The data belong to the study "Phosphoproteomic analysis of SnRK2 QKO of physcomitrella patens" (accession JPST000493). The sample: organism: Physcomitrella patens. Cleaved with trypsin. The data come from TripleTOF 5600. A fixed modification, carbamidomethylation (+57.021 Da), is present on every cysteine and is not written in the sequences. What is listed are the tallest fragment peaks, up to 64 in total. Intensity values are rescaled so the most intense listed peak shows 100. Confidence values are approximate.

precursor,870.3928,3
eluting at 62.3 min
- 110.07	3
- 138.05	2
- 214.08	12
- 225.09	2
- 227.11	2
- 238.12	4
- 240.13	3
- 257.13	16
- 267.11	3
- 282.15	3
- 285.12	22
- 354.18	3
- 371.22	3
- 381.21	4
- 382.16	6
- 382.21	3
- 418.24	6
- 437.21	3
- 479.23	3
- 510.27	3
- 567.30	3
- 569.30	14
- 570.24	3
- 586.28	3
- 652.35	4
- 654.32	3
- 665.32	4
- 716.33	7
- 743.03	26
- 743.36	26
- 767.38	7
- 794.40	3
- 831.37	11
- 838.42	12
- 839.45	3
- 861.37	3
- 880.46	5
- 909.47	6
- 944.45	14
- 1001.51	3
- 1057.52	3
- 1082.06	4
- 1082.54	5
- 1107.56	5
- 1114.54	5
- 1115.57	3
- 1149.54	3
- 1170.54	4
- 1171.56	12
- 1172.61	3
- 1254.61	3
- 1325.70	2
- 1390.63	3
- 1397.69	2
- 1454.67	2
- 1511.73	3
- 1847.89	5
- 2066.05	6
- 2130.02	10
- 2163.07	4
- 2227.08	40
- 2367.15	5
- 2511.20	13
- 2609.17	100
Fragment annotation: y5 = 569.30 | y6 = 716.33 | y7 = 831.37 | y8 = 944.45 | y9 = 1057.52 | y10 = 1114.54 | y11 = 1171.56 | y11^2+ = 586.28 | y21 = 2130.02 | y22 = 2227.08 | y23^2+ = 1149.54 | y3-NH3 = 354.18 | y12-CH4SO = 1254.61 | y22-CH4SO = 2163.07 | y24-H3PO4 = 2367.15 | b3-H3PO4 = 214.08 | b4-H3PO4 = 285.12 | b6-H3PO4 = 479.23 | b8-H3PO4 = 665.32 | b17-H3PO4 = 1454.67 | int PPSV = 381.21 | imm(H) = 110.07
ID: SGS[Phospho]APPSVEGSLAAM[Oxidation]GGLLDM[Oxidation]PTSHK
Certainty: 50%
Other candidates: S[Phospho]GSAPPSVEGSLAAM[Oxidation]GGLLDM[Oxidation]PTSHK - 45%
Measured neutral mass: 2608.157 Da